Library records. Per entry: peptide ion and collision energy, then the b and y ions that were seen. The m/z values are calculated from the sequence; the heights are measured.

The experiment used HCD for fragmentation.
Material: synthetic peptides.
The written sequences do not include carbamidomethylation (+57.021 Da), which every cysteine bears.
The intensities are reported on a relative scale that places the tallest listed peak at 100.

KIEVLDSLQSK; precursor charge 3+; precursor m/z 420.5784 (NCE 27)
147.113	9	y1
234.145	19	y2
238.147	2	y4 2+
242.186	5	b2
281.663	3	y5 2+
339.177	2	y6 2+
362.203	27	y3
371.229	19	b3
470.297	100	b4
475.287	24	y4
562.320	47	y5
583.381	17	b5
677.346	72	y6
698.408	13	b6
785.440	6	b7
790.430	2	y7

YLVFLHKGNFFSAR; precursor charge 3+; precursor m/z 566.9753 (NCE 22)
277.155	38	b2
333.188	2	y3
376.223	9	b3
463.746	5	y8 2+
480.257	4	y4
523.292	3	b4
532.275	19	y9 2+
536.801	2	b9 2+
588.817	17	y10 2+
610.335	2	b10 2+
627.325	2	y5
662.352	57	y11 2+
683.869	2	b11 2+
711.886	100	y12 2+
768.428	9	y13 2+
773.434	1	b6
798.389	5	y7
926.484	2	y8

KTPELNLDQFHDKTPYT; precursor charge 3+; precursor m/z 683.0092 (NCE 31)
120.066	31	y1
230.150	69	b2
283.129	14	y2
380.182	100	y3
431.209	14	y7 2+
456.245	9	b4
481.229	17	y4
504.743	3	y8 2+
568.772	6	y9 2+
609.324	11	y5
662.338	6	b11 2+
719.852	29	b12 2+
724.351	14	y6
739.849	11	y12 2+
783.899	6	b13 2+
796.391	26	y13 2+
834.423	17	b14 2+
860.912	9	y14 2+
861.410	29	y7
882.949	3	b15 2+
909.439	94	y15 2+
911.483	11	b8
959.963	14	y16 2+
964.481	6	b16 2+
1008.479	6	y8
1039.542	6	b9
1136.537	6	y9
1251.564	9	y10
1438.696	11	b12
1478.691	6	y12

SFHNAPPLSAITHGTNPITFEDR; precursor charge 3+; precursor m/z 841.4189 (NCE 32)
175.119	21	y1
290.146	11	y2
372.167	34	b3
419.188	6	y3
486.210	28	b4
557.247	34	b5
643.810	18	y11 2+
667.305	7	y5
694.334	8	y12 2+
877.441	34	y7
934.979	18	y17 2+
983.505	100	y18 2+
991.484	10	y8
1019.024	11	y19 2+
1022.505	7	b10
1076.045	11	y20 2+
1092.532	10	y9
1149.553	41	y10
1286.612	18	y11
1387.660	30	y12
1658.813	7	y15

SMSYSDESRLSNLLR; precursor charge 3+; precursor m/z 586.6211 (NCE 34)
175.119	10	y1
219.080	10	b2
306.112	2	b3
479.793	9	y8 2+
544.315	12	y9 2+
601.828	5	y10 2+
645.344	23	y11 2+
715.446	3	y6
726.876	21	y12 2+
770.392	100	y13 2+
835.912	3	y14 2+

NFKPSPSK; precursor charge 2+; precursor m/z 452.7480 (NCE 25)
147.113	11	y1
234.145	3	y2
262.119	22	b2
322.192	8	y6 2+
331.198	18	y3
390.214	5	b3
395.727	18	y7 2+
418.230	4	y4
487.266	1	b4
515.282	100	y5
574.298	7	b5
643.377	51	y6
671.351	1	b6
758.383	10	b7
790.446	8	y7

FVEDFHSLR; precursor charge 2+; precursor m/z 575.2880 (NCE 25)
175.119	4	y1
247.144	40	b2
375.235	16	y3
376.187	4	b3
452.220	40	y7 2+
491.214	8	b4
501.754	28	y8 2+
512.294	16	y4
659.362	20	y5
774.389	28	y6
903.432	100	y7
1002.500	8	y8

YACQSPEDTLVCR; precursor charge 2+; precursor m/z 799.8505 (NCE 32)
175.119	5	y1
235.108	12	b2
335.150	13	y2
395.138	21	b3
434.218	9	y3
495.240	6	y8 2+
523.197	3	b4
538.756	2	y9 2+
547.302	6	y4
610.229	5	b5
648.350	24	y5
682.800	2	y11 2+
763.377	10	y6
892.419	6	y7
989.472	100	y8
1076.504	59	y9
1204.563	14	y10
1364.593	6	y11
1435.630	1	y12

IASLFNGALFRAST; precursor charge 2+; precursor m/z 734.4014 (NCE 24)
120.066	4	y1
185.128	71	b2
207.098	10	y2
272.160	100	b3
278.135	6	y3
385.245	50	b4
434.236	49	y4
532.313	50	b5
542.283	4	y10 2+
581.304	69	y5
595.838	11	b11 2+
598.825	2	y11 2+
631.356	13	b12 2+
642.341	15	y12 2+
646.356	9	b6
674.872	18	b13 2+
677.859	3	y13 2+
694.388	68	y6
703.377	7	b7
765.425	41	y7
774.414	5	b8
822.447	85	y8
887.499	3	b9
936.490	58	y9
1034.567	4	b10
1083.558	51	y10
1190.668	5	b11
1196.642	8	y11
1261.705	3	b12
1283.674	18	y12
1354.711	5	y13

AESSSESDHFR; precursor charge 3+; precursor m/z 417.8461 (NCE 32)
175.119	69	y1
201.087	50	b2
230.127	14	y3 2+
287.640	2	y4 2+
322.187	39	y2
331.156	29	y5 2+
395.678	13	y6 2+
439.194	53	y7 2+
459.246	85	y3
482.710	26	y8 2+
526.226	20	y9 2+
574.273	31	y4
661.305	100	y5
790.348	39	y6
877.380	60	y7
964.412	9	y8

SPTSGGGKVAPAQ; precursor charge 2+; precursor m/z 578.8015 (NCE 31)
147.076	68	y1
185.092	58	b2
218.114	18	y2
286.140	36	b3
315.166	100	y3
373.172	13	b4
386.203	30	y4
421.722	2	b10 2+
430.193	7	b5
486.759	4	y11 2+
487.215	4	b6
505.767	7	b12 2+
535.285	44	y12 2+
613.367	2	y6
670.388	9	y7
672.331	8	b8
727.410	25	y8
771.400	13	b9
784.431	65	y9
842.437	48	b10
871.463	75	y10
972.511	50	y11
1010.527	16	b12